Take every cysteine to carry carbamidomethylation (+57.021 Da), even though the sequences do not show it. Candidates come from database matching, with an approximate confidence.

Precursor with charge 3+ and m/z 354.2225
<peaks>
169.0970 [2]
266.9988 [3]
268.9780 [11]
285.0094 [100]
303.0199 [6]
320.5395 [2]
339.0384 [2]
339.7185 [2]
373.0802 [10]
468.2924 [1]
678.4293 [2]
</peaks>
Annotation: y9^3+ 320.5395 | y6^2+ 339.7185 | y4 468.2924 | y6 678.4293
Putative IDs: {"TPALPLAHIK": "possible"}
Observed mass: 1059.646 Da

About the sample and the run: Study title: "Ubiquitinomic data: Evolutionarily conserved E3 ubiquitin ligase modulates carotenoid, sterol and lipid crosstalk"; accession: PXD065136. Biological source: Phaffia rhodozyma. Sample details: strain: CBS 6938; genotype: wild type; material: cells; time: 12 h culture; extract: K-ε-GG ubiquitin remnant peptide enrichment. Proteolysis was carried out with trypsin. Acquisition: HCD on Q Exactive HF-X.